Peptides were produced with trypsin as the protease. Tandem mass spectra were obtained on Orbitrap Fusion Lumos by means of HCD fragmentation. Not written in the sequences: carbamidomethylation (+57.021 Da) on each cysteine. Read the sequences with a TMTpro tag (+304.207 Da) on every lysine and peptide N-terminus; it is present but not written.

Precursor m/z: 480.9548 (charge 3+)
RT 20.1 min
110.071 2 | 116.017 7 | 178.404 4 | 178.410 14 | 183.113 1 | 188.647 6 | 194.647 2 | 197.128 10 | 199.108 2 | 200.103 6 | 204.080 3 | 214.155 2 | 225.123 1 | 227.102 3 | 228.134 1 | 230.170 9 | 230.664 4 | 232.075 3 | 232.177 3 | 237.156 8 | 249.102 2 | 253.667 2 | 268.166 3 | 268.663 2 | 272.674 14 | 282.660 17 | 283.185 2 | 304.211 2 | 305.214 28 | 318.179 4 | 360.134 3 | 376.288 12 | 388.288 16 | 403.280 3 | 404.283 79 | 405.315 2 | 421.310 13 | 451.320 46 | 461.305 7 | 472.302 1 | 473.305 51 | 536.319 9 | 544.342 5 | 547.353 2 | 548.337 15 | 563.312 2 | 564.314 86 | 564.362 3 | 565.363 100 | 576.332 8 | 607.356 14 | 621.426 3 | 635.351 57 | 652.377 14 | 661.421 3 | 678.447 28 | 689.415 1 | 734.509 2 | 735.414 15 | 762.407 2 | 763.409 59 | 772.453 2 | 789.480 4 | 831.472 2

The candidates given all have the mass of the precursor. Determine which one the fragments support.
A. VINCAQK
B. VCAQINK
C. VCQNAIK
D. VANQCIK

B fits best.

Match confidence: firm
Ion assignments: AQ internal 200.10 | CA-28 internal 204.08 | IN internal 228.13 | CA internal 232.08 | y2^2 283.19 | cleaved tag 305.21 | CAQ internal 360.13 | a1 376.29 | b1 404.28 | y1 451.32 | a2 536.32 | y2-18 547.35 | y2-17 548.34 | b2 564.31 | y2 565.36 | a3 607.36 | b3 635.35 | y3-17 661.42 | y3 678.45 | a4 735.41 | b4 763.41 | y4-17 789.48